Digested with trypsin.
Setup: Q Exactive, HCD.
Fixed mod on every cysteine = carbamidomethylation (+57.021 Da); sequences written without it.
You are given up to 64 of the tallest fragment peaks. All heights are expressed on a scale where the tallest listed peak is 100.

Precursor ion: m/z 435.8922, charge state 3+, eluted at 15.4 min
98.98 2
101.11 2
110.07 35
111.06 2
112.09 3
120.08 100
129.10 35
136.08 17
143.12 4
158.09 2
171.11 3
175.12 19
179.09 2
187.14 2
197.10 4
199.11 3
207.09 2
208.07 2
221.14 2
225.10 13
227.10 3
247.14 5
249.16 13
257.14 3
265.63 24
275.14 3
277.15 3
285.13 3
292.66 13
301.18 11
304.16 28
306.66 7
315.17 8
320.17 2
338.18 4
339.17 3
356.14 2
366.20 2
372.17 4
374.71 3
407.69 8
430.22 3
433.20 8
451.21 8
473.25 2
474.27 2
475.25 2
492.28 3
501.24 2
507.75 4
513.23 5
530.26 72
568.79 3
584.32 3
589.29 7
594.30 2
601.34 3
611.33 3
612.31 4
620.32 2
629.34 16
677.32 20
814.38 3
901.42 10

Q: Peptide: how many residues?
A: 10 residues.

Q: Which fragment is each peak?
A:
175.12 → y_1 +R
304.16 → y_2 +E
433.20 → y_3 +E
530.26 → y_4 +P
265.63 → y_4++
677.32 → y_5 +F
339.17 → y_5++
814.38 → y_6 +H
407.69 → y_6++
901.42 → y_7 +S
451.21 → y_7++
507.75 → y_8++ +I
589.29 → y_9++ +Y
492.28 → b_4
629.34 → b_5 +H
315.17 → b_5++
158.09 → y_1-NH3
513.23 → y_4-NH3
275.14 → b_2-NH3
474.27 → b_4-H2O
475.25 → b_4-NH3
611.33 → b_5-H2O
612.31 → b_5-NH3
306.66 → b_5-NH3++
101.11 → a_1
601.34 → a_5
430.22 → prec-NH3+++
197.10 → internal SH-CO
199.11 → internal PE-CO
207.09 → internal SH-H2O
225.10 → internal SH
227.10 → internal PE
249.16 → internal YI-CO
257.14 → internal HF-CO
277.15 → internal YI
285.13 → internal HF
320.17 → internal ISH-H2O
338.18 → internal ISH
356.14 → internal PEE
372.17 → internal SHF
501.24 → internal YISH
110.07 → imm(H)
112.09 → imm(R-NH3)
120.08 → imm(F)
136.08 → imm(Y)

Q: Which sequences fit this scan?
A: KYISHFPEER (99%)